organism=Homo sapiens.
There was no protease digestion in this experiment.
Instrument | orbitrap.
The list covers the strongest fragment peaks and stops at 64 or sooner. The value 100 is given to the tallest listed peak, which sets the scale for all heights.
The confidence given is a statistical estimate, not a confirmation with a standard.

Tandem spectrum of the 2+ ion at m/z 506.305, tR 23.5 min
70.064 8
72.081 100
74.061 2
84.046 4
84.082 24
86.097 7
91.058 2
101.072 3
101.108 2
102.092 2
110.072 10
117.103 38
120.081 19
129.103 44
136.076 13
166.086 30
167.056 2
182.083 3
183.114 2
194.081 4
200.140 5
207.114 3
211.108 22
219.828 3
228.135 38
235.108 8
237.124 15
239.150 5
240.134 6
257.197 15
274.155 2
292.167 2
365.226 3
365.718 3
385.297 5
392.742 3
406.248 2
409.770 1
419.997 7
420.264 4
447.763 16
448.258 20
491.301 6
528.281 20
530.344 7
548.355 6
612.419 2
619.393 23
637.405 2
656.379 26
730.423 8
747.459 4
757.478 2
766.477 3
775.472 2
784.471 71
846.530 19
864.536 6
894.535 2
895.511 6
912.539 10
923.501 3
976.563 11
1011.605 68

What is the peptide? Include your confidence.
VQKKKYAF (confident)

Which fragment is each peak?
72.08 (Imm-V), 84.05 (Imm-Q-NH3), 84.08 (Imm-K-NH3), 101.07 (Imm-Q), 101.11 (Imm-K), 120.08 (Imm-F), 136.08 (Imm-Y), 166.09 (y1), 200.14 (a2), 207.11 (YA-CO internal), 211.11 (b2-NH3), 228.14 (b2), 235.11 (YA internal), 237.12 (y2), 257.20 (KK internal), 292.17 (KY internal), 392.74 (y6^2), 420.26 (KKY internal), 448.26 (y7-NH3^2), 491.30 (KKYA internal), 528.28 (y4), 548.36 (KKKY internal), 612.42 (b5), 656.38 (y5), 757.48 (b6-H2O), 775.47 (b6), 784.47 (y6), 846.53 (b7), 895.51 (y7-NH3), 912.54 (y7), 1011.61 (precursor)

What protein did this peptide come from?
Mitotic checkpoint protein BUB3 (BUB3, O43684), residues 214 to 221.